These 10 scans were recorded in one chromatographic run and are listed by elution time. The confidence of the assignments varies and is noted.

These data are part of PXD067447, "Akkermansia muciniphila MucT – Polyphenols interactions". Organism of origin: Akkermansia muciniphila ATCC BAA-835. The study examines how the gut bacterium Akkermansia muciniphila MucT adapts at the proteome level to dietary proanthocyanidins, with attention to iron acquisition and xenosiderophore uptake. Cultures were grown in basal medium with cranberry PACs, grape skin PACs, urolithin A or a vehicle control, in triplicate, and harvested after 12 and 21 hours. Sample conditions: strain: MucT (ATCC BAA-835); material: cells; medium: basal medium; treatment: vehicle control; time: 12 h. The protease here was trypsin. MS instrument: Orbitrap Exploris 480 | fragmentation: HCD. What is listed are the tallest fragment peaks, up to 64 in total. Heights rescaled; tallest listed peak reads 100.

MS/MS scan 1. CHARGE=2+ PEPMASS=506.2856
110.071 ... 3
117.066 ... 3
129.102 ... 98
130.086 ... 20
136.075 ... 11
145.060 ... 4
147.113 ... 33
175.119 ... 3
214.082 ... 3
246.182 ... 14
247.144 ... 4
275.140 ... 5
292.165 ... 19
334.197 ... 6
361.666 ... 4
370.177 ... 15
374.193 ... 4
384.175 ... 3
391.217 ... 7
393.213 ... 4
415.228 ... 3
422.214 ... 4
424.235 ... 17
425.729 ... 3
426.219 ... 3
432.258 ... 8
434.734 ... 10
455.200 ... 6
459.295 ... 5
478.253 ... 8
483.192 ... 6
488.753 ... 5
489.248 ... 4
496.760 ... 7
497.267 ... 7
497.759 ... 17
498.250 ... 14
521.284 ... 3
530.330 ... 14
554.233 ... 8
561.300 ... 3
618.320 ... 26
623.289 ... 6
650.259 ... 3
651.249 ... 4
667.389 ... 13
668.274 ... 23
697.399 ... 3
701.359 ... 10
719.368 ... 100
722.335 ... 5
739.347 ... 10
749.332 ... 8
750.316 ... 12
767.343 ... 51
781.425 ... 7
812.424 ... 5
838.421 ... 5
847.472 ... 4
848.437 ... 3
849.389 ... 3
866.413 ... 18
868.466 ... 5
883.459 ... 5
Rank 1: unassigned
Some peaks fit a peptide that may have been co-isolated: YKTGEGSLR (2+, m/z 505.77): 175.119 is y1; 292.165 is b2; 393.213 is b3; 432.258 is y4; 561.300 is y5; 618.320 is y6; 719.368 is y7

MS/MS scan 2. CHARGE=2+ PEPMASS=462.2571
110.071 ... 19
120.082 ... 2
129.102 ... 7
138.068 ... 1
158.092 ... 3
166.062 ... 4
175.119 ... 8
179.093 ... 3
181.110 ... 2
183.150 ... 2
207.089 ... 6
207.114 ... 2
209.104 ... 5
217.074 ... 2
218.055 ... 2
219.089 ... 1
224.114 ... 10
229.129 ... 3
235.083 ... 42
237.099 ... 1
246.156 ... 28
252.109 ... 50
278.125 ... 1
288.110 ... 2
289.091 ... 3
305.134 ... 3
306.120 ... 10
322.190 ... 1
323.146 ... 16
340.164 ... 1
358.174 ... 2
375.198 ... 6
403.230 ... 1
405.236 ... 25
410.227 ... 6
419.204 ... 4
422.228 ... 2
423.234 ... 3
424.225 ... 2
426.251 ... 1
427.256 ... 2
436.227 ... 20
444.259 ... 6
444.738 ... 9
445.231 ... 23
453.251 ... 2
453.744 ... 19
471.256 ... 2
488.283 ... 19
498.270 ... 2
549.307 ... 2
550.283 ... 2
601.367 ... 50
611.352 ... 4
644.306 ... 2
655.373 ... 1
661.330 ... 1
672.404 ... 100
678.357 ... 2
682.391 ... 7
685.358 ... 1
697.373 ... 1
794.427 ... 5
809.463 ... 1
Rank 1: NHALLEAR
Confidence: near certain
Mods: none | Intensity explained: 79% | Cleavages seen: 7 of 7 | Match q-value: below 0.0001
Fragment ions: 175.119 is y1; 246.156 is y2; 375.198 is y3; 488.283 is y4; 601.367 is y5; 672.404 is y6; 809.463 is y7; 405.236 is y7 2+; 252.109 is b2; 323.146 is b3; 436.227 is b4; 678.357 is b6; 158.092 is y1-NH3; 229.129 is y2-NH3; 358.174 is y3-NH3; 471.256 is y4-NH3; 655.373 is y6-NH3; 235.083 is b2-NH3; 305.134 is b3-H2O; 306.120 is b3-NH3; 419.204 is b4-NH3; 661.330 is b6-NH3; 224.114 is a2; 453.251 is p-H2O 2+; 453.744 is p-NH3 2+; 181.110 is int HA-CO; 209.104 is int HA; 322.190 is int HAL; 427.256 is int ALLE; 110.071 is Imm-H

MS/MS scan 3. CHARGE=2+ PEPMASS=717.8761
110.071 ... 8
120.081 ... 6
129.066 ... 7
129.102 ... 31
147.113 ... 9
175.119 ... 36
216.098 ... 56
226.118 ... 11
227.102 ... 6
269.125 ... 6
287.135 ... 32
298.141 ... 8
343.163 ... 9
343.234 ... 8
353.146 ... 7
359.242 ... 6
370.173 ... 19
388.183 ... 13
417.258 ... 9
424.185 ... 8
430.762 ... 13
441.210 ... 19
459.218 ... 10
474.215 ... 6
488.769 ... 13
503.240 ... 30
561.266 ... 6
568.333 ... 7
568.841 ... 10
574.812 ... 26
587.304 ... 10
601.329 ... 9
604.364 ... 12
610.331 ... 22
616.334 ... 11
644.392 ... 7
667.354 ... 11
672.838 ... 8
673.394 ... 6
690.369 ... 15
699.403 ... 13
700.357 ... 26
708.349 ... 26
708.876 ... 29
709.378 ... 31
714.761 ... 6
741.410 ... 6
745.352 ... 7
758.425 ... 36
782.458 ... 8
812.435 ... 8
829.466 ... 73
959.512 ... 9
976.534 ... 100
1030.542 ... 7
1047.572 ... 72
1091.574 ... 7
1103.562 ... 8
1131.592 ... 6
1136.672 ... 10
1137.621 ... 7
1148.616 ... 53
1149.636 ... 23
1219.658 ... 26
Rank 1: TNATAFANNLNKR
Confidence: near certain
Mods: none | Intensity explained: 66% | Cleavages seen: 10 of 12 | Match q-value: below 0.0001
Fragment ions: 175.119 is y1; 417.258 is y3; 644.392 is y5; 758.425 is y6; 829.466 is y7; 976.534 is y8; 488.769 is y8 2+; 1047.572 is y9; 1148.616 is y10; 574.812 is y10 2+; 1219.658 is y11; 610.331 is y11 2+; 667.354 is y12 2+; 216.098 is b2; 287.135 is b3; 388.183 is b4; 459.218 is b5; 741.410 is y6-NH3; 812.435 is y7-NH3; 959.512 is y8-NH3; 1030.542 is y9-NH3; 1131.592 is y10-NH3; 601.329 is y11-H2O 2+; 269.125 is b3-H2O; 370.173 is b4-H2O; 441.210 is b5-H2O; 708.876 is p-H2O 2+; 120.081 is Imm-F; 709.378 is p-H2O 2+ 13C

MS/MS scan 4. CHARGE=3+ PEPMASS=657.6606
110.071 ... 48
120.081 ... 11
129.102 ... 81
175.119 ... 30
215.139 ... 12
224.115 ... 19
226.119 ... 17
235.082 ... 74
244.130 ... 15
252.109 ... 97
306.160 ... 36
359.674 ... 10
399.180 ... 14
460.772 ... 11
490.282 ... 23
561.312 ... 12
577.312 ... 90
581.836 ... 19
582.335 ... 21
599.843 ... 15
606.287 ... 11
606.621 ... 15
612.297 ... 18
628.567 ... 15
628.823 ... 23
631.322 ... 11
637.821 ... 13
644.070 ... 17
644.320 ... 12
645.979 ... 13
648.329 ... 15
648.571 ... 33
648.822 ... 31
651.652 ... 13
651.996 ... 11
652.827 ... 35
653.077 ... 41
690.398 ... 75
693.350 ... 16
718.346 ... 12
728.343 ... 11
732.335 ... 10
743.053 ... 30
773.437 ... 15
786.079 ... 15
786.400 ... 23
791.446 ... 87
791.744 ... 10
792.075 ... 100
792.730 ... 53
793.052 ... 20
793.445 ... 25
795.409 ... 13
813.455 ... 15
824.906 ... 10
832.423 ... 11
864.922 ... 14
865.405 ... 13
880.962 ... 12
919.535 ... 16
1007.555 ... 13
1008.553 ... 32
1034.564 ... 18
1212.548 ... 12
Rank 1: ELEDVHMNIESELTRR
Confidence: toss-up
Fragment ions: 175.119 is y1; 693.350 is y11 2+; 864.922 is y14 2+; 215.139 is a2; 651.652 is p-H2O 3+; 110.071 is Imm-H
Probable second peptide in the scan: NHFYRFPGVDNDKDKTLSAMLR (4+, m/z 656.83): 252.109 is b2; 399.180 is b3; 490.282 is y4; 577.312 is y5; 690.398 is y6; 718.346 is b5; 791.446 is y7; 865.405 is b6; 919.535 is y8; 1034.564 is y9

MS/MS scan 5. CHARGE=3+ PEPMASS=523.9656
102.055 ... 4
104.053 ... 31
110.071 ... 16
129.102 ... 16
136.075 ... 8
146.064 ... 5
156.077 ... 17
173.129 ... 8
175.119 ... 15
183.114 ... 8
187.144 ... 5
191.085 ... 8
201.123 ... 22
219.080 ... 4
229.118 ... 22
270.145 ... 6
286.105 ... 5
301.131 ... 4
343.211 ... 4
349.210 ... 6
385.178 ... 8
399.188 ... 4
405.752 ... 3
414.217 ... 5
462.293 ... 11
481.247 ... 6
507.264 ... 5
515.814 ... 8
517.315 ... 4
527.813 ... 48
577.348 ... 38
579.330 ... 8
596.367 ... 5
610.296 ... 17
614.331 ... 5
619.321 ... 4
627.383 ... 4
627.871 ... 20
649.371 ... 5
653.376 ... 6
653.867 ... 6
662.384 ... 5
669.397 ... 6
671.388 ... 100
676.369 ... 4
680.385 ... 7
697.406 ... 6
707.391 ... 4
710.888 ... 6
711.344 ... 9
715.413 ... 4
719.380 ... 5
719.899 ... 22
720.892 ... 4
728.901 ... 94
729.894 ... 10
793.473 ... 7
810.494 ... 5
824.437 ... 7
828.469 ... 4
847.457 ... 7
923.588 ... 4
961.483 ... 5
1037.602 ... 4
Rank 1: IDSTVMLLTPRPAR
Confidence: near certain
Mods: none | Intensity explained: 64% | Cleavages seen: 11 of 13 | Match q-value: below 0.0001
Fragment ions: 175.119 is y1; 343.211 is y3; 596.367 is y5; 697.406 is y6; 349.210 is y6 2+; 810.494 is y7; 405.752 is y7 2+; 923.588 is y8; 462.293 is y8 2+; 527.813 is y9 2+; 577.348 is y10 2+; 627.871 is y11 2+; 671.388 is y12 2+; 728.901 is y13 2+; 229.118 is b2; 680.385 is y6-NH3; 793.473 is y7-NH3; 1037.602 is y9-NH3; 662.384 is y12-H2O 2+; 719.899 is y13-H2O 2+; 399.188 is b4-H2O; 653.867 is b12-H2O 2+; 201.123 is a2; 104.053 is Imm-M

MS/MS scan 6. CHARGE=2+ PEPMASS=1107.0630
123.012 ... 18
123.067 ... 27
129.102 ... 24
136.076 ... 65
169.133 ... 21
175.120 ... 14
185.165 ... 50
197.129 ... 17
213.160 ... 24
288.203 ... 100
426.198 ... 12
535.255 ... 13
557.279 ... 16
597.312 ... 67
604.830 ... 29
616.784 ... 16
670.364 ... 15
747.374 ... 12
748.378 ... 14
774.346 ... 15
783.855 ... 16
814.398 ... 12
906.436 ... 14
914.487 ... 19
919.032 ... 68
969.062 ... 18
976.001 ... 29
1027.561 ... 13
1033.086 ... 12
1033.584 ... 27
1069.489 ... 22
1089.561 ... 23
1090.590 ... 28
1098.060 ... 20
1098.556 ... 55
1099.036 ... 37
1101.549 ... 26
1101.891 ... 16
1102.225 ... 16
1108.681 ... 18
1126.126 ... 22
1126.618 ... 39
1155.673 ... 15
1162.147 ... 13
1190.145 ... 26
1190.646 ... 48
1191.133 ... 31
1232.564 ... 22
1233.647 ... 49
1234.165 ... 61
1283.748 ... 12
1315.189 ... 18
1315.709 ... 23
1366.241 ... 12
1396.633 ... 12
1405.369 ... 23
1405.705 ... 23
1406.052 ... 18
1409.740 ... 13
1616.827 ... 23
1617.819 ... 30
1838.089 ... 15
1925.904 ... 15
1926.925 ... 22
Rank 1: AVYEALGWDVRQIDGHDIR
Confidence: toss-up
Fragment ions: 175.120 is y1; 288.203 is y2; 597.312 is y5; 604.830 is y10 2+; 1925.904 is b17; 1190.646 is y10-H2O; 1098.060 is p-H2O 2+; 1098.556 is p-NH3 2+; 136.076 is Imm-Y

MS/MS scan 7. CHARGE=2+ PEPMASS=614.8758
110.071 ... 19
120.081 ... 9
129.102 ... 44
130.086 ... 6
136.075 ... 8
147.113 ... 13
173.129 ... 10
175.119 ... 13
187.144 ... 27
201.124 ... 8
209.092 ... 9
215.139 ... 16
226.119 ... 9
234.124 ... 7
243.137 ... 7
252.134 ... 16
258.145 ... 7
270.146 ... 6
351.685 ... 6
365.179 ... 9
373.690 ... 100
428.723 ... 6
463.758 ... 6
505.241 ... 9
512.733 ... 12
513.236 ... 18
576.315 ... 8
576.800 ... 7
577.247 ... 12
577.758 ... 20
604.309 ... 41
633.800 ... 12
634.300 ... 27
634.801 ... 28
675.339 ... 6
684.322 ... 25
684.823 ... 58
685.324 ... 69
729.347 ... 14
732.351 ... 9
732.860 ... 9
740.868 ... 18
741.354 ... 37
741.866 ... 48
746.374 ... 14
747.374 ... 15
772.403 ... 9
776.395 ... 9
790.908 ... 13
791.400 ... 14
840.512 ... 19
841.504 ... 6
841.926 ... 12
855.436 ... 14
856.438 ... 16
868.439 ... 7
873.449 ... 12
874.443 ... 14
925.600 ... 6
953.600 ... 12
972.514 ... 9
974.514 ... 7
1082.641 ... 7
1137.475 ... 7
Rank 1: RLNLPFVIEK
Confidence: very likely
Mods: none | Intensity explained: 12% | Cleavages seen: 3 of 9 | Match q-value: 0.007
Fragment ions: 147.113 is y1; 840.512 is b7; 953.600 is b8; 1082.641 is b9; 129.102 is y1-H2O; 130.086 is y1-NH3; 258.145 is y2-H2O; 925.600 is a8; 120.081 is Imm-F
Probable second peptide in the scan: NKFDVPATVLTIEYDPNRTCR (4+, m/z 613.81): 175.119 is y1; 505.241 is b4; 604.309 is b5; 746.374 is y6; 772.403 is b7; 873.449 is b8; 972.514 is b9

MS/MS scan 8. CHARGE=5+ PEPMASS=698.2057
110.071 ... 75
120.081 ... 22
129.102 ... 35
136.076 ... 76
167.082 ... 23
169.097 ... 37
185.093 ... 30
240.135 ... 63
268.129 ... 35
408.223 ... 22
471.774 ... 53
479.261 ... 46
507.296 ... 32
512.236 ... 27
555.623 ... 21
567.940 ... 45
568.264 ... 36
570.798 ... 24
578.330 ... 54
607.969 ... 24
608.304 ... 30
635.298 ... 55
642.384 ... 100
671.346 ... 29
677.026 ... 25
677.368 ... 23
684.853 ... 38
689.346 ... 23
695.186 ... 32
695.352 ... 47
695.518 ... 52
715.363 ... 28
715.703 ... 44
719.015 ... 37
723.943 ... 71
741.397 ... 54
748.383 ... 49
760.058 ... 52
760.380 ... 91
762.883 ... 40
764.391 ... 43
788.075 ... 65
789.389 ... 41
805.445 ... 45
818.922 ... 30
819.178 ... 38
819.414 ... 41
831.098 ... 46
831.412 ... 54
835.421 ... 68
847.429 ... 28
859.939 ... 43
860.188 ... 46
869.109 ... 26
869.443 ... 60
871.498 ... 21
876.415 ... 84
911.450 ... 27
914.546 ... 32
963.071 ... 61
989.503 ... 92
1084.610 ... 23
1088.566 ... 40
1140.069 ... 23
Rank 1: APAAPAVPPVAAAPAAPAAPPAAAAPTIPLRPAGLGGGIK
Confidence: very likely
Mods: none | Intensity explained: 20% | Cleavages seen: 10 of 39 | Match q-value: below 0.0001
Fragment ions: 723.943 is y15 2+; 914.546 is y20 2+; 963.071 is y21 2+; 642.384 is y21 3+; 169.097 is b2; 240.135 is b3; 408.223 is b5; 479.261 is b6; 578.330 is b7; 871.498 is b10; 1084.610 is b13; 129.102 is y1-H2O

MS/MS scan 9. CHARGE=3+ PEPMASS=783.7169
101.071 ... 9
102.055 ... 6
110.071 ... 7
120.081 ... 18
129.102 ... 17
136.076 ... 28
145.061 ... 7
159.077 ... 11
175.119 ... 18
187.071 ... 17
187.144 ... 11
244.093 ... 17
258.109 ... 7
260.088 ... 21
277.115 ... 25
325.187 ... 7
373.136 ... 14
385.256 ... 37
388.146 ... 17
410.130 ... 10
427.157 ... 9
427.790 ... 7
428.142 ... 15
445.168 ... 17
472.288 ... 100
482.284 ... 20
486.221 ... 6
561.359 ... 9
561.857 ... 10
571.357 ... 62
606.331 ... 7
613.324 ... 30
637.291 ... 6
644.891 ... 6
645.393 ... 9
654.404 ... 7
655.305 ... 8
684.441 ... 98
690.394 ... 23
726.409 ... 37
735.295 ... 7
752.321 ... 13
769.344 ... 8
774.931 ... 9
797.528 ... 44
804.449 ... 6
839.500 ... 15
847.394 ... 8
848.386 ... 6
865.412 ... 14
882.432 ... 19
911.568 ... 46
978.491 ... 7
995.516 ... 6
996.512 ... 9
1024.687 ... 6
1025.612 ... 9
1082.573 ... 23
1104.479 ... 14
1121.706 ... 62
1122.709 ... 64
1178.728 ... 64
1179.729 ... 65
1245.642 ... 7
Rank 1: DAADIKNNFDYGGEILMGHLR
Confidence: near certain
Mods: none | Intensity explained: 21% | Cleavages seen: 11 of 20 | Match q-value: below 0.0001
Fragment ions: 175.119 is y1; 482.284 is y4; 613.324 is y5; 726.409 is y6; 839.500 is y7; 1082.573 is y10; 1245.642 is y11; 187.071 is b2; 258.109 is b3; 373.136 is b4; 486.221 is b5; 159.077 is a2; 244.093 is int GGE; 102.055 is Imm-E; 110.071 is Imm-H; 120.081 is Imm-F; 136.076 is Imm-Y
Probable second peptide in the scan: SGDQGPLNIIVSPLR (2+, m/z 783.44): 145.061 is b2; 260.088 is b3; 385.256 is y3; 388.146 is b4; 445.168 is b5; 472.288 is y4; 571.357 is y5; 655.305 is b7; 684.441 is y6; 769.344 is b8; 797.528 is y7; 882.432 is b9; 911.568 is y8; 995.516 is b10; 1121.706 is y10; 1178.728 is y11

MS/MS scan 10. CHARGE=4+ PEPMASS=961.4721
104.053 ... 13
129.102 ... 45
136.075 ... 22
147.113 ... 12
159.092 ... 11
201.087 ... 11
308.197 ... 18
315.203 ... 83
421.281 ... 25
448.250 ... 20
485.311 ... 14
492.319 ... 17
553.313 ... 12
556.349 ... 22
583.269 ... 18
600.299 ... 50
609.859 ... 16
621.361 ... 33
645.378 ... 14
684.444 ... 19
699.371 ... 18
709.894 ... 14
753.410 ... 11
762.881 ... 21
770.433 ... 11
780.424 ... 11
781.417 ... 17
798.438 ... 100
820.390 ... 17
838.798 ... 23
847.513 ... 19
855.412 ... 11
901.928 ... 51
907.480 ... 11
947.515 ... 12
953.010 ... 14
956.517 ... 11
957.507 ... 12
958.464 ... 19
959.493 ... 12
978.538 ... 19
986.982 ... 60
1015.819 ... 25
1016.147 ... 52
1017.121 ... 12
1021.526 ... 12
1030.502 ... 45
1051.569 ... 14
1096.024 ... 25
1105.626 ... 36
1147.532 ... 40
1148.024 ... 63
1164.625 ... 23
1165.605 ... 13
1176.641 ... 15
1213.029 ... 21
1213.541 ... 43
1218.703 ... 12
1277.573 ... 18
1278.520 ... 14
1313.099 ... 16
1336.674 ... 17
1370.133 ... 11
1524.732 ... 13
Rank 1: VVKEENVPPILAEMCMSGLYDSTGDWMYKAGLPAK
Confidence: near certain
Mods: none | Intensity explained: 78% | Cleavages seen: 24 of 34 | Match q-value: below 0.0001
Fragment ions: 147.113 is y1; 315.203 is y3; 485.311 is y5; 556.349 is y6; 684.444 is y7; 847.513 is y8; 978.538 is y9; 1164.625 is y10; 1336.674 is y12; 1524.732 is y14; 762.881 is y14 2+; 820.390 is y15 2+; 901.928 is y16 2+; 958.464 is y17 2+; 986.982 is y18 2+; 1030.502 is y19 2+; 1096.024 is y20 2+; 1147.532 is y21 2+; 1213.029 is y22 2+; 1277.573 is y23 2+; 1313.099 is y24 2+; 1015.819 is y28 3+; 699.371 is b6; 798.438 is b7; 448.250 is b8 2+; 1105.626 is b10; 553.313 is b10 2+; 1218.703 is b11; 609.859 is b11 2+; 645.378 is b12 2+; 709.894 is b13 2+; 129.102 is y1-H2O; 780.424 is b7-H2O; 781.417 is b7-NH3; 201.087 is int AE; 308.197 is int PPI; 421.281 is int PPIL; 492.319 is int PPILA; 621.361 is int PPILAE; 104.053 is Imm-M; 136.075 is Imm-Y; 159.092 is Imm-W; 1016.147 is y28 3+ 13C; 1148.024 is y21 2+ 13C